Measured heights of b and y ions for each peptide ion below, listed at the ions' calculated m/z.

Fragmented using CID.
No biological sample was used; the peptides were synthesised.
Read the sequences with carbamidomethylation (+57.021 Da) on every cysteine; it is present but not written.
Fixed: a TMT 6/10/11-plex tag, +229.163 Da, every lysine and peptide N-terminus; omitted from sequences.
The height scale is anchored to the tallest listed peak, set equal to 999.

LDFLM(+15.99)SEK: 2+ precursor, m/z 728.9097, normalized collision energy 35
343.254,160 [b1]
376.276,340 [y1]
458.281,999 [b2]
505.318,90 [y2]
592.350,270 [y3]
605.350,270 [b3]
718.434,220 [b4]
739.386,80 [y4]
852.470,100 [y5]
865.469,100 [b5]
952.501,40 [b6]
999.538,529 [y6]
1081.544,170 [b7]
1114.565,190 [y7]

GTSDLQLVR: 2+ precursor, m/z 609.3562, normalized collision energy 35
175.119,30 [y1]
274.187,10 [y2]
287.192,30 [b1]
387.271,30 [y3]
388.239,20 [b2]
475.271,30 [b3]
515.330,20 [y4]
590.298,999 [b4]
628.414,989 [y5]
703.382,70 [b5]
743.441,20 [y6]
830.473,50 [y7]
831.441,290 [b6]
931.521,30 [y8]
944.525,200 [b7]
1043.593,180 [b8]

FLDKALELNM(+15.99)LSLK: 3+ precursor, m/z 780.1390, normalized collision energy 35
376.276,375 [y1]
377.239,125 [b1]
489.360,375 [y2]
490.323,125 [b2]
517.326,250 [b5++]
573.868,500 [b6++]
576.392,749 [y3]
605.350,749 [b3]
638.389,749 [b7++]
689.476,500 [y4]
694.931,500 [b8++]
751.953,999 [b9++]
825.470,375 [b10++]
836.511,250 [y5]
867.534,749 [y11++]
882.013,375 [b11++]
925.529,250 [b12++]
950.554,250 [y6]
981.589,250 [y13++]
1063.638,125 [y7]

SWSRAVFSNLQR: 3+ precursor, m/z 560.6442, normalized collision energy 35
175.119,123 [y1]
303.178,27 [y2]
309.172,41 [y5++]
317.202,55 [b1]
373.711,329 [b4++]
382.706,123 [y6++]
409.230,68 [b5++]
416.262,55 [y3]
432.240,27 [y7++]
458.764,137 [b6++]
467.759,27 [y8++]
503.282,123 [b2]
530.305,233 [y4]
532.298,192 [b7++]
545.809,575 [y9++]
575.814,82 [b8++]
589.325,27 [y10++]
590.314,110 [b3]
617.337,329 [y5]
632.835,999 [b9++]
682.365,137 [y11++]
689.377,561 [b10++]
746.415,41 [b4]
753.407,972 [b11++]
764.405,588 [y6]
863.473,123 [y7]
916.520,14 [b6]
934.510,219 [y8]
1264.664,27 [b9]
1377.748,14 [b10]

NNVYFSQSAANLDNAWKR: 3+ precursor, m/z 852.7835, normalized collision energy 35
344.213,123 [b1]
359.732,41 [y3++]
395.250,41 [y4++]
452.272,999 [y5++]
458.256,329 [b2]
509.785,55 [y6++]
532.377,68 [y2]
557.324,561 [b3]
566.327,82 [y7++]
623.349,123 [y8++]
658.867,137 [y9++]
694.386,150 [y10++]
718.456,96 [y3]
720.388,684 [b4]
737.902,192 [y11++]
789.493,137 [y4]
801.931,150 [y12++]
845.447,96 [y13++]
867.456,315 [b5]
903.536,315 [y5]
918.981,410 [y14++]
954.488,150 [b6]
1000.513,807 [y15++]
1018.563,219 [y6]
1050.047,287 [y16++]
1082.547,137 [b7]
1107.069,287 [y17++]
1131.647,82 [y7]
1169.579,123 [b8]
1191.616,671 [b17++]
1240.616,82 [b9]
1245.690,123 [y8]
1311.653,96 [b10]
1316.727,123 [y9]
1387.764,55 [y10]
1425.696,55 [b11]
1474.796,55 [y11]
1538.780,41 [b12]
1653.807,301 [b13]
1689.887,27 [y13]
1838.887,14 [b15]